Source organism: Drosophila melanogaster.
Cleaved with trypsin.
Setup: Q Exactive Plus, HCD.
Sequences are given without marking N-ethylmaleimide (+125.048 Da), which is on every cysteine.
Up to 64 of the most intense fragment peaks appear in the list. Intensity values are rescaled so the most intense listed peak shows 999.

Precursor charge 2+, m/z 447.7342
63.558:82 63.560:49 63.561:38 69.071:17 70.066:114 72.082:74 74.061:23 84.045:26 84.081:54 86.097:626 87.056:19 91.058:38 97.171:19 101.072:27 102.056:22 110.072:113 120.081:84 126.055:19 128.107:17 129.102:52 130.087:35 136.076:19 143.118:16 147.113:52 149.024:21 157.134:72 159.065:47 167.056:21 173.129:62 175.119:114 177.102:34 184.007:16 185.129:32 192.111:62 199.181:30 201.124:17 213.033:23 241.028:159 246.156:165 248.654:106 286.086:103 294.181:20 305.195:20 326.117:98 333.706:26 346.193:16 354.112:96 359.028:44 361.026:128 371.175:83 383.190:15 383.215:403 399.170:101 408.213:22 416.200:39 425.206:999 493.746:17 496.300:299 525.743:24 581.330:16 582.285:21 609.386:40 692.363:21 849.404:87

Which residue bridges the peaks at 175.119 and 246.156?
Peak-to-peak difference 71.037; matches alanine (A), residue mass 71.037.

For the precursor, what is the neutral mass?
893.454 Da, where the mass equals 2 times (m/z − 1.00728).

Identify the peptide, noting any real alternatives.
1) CGIIHAR	0.99

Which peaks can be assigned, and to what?
86.097	immonium L/I
110.072	immonium H
175.119	y1
246.156	y2
248.654	y4++
286.086	b2
305.195	y5++
333.706	y6++
371.175	a3
383.215	y3
399.170	b3
496.300	y4
609.386	y5

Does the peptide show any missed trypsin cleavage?
The peptide contains none.

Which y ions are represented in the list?
y1, y2, y3, y4, y5 and y6.

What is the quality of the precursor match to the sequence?
By calculation the m/z is 447.7344, which means an error of -0.3 ppm.